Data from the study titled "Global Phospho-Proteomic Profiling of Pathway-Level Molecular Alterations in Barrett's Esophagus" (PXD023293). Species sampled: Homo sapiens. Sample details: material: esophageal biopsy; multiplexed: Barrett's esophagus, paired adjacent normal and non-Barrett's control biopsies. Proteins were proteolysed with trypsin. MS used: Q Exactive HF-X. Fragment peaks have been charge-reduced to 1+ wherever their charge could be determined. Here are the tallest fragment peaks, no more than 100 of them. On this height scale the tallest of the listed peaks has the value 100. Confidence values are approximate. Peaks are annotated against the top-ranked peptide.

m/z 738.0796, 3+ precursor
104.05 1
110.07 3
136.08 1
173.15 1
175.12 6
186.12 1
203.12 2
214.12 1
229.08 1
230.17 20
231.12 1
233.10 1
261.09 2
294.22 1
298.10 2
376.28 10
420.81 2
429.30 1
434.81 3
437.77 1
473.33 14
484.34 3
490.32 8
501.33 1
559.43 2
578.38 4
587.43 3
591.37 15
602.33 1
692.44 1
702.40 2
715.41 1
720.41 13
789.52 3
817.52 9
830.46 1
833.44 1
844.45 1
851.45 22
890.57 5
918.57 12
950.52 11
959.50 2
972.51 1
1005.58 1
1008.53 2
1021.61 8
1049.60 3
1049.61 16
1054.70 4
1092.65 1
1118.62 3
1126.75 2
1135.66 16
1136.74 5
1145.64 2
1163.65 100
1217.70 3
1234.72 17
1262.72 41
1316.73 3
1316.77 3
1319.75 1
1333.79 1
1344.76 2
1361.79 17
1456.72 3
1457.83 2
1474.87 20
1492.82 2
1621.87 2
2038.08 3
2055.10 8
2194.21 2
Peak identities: y1+ (376.28), y2+ (490.32), y3+ (591.37), y4+ (720.41), y5+ (851.45), y6+ (950.52), b1+ (587.43), b1++ (294.22), b3+ (817.52), b4+ (918.57), b5+ (1049.61), b6+ (1163.65), b7+ (1262.72), b8+ (1361.79), b9+ (1492.82), b10+ (1621.87), y4-H2O+ (702.40), y5-H2O+ (833.44), b6-H2O+ (1145.64), b8-NH3+ (1344.76), a1+ (559.43), a3+ (789.52), a4+ (890.57), a5+ (1021.61), a6+ (1135.66), a7+ (1234.72), a8+ (1333.79), int. NV-CO (186.12), int. VM-CO (203.12), int. NV (214.12), int. VM (231.12), int. TM (233.10), int. ME (261.09), imm(M) (104.05), cleaved tag (230.17)
Peptide: (+229.16)-K(+229.16)TETMNVVMETNK(+229.16)
Probability correct: 0.99
Modified residues: a TMT 6/10/11-plex tag on the N-terminus, a TMT 6/10/11-plex tag on K1 and a TMT 6/10/11-plex tag on K13; Backbone bonds with an ion: 11 of 12; Protein match: Nucleoprotein TPR (TPR, P12270); Species: Homo sapiens; Measured neutral mass: 2211.217 Da; Order taken from the database: T2-E3